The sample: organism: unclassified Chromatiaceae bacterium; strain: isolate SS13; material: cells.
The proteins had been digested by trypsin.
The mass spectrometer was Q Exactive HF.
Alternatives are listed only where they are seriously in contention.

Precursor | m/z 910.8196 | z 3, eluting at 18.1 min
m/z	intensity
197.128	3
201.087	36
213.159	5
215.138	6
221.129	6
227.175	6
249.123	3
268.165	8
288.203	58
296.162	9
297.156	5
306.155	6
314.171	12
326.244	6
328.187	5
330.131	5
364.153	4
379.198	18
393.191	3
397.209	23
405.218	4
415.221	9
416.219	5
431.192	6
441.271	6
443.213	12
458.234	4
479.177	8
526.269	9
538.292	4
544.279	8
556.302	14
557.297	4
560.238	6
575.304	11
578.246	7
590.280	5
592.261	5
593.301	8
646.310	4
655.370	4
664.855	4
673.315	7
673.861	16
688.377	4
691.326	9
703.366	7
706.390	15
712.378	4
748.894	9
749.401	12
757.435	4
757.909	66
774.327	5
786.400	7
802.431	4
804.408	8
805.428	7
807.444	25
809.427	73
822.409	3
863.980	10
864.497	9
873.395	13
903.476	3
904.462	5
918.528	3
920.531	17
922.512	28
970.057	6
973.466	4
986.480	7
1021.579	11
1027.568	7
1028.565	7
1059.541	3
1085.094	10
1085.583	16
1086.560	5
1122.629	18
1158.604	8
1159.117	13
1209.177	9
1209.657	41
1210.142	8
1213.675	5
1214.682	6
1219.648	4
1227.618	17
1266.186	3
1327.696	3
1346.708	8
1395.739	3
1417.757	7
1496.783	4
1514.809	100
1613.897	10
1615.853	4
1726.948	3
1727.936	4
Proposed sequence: EALTFDDVLLVPAHSTVLPHTADLR [about even, 50%] or EAITFDDVLLVPAHSTVLPHTADLR [about even, 50%]
Observed mass: 2729.437 Da
What each peak is (first sequence): 197.128 is int VP, 201.087 is b2, 213.159 is int VL, 215.138 is int LT, 221.129 is int TF-CO, 227.175 is int LL, 249.123 is int TF, 268.165 is int VPA, 288.203 is y2, 296.162 is b3-H2O, 306.155 is int PAH, 314.171 is b3, 326.244 is int VLL, 328.187 is int DVL, 330.131 is int DDV, 364.153 is int TFD, 393.191 is int PAHS, 397.209 is b4-H2O, 405.218 is y7 2+, 415.221 is b4, 441.271 is int DVLL, 443.213 is int DDVL, 479.177 is int TFDD, 544.279 is b5-H2O, 557.297 is y5-H2O, 593.301 is int PAHSTV, 664.855 is y12-H2O 2+, 673.861 is y12 2+, 712.378 is y6, 748.894 is y14-H2O 2+, 749.401 is y14-NH3 2+, 757.909 is y14 2+, 774.327 is b7-H2O, 807.444 is y15 2+, 809.427 is y7, 863.980 is y16 2+, 873.395 is b8-H2O, 920.531 is y17 2+, 922.512 is y8, 970.057 is y18 2+, 986.480 is b9-H2O, 1021.579 is y9, 1027.568 is y19 2+, 1085.094 is y20 2+, 1122.629 is y10, 1158.604 is y21 2+, 1209.657 is y11, 1346.708 is y12, 1417.757 is y13, 1496.783 is y14-H2O, 1514.809 is y14, 1613.897 is y15, 1726.948 is y16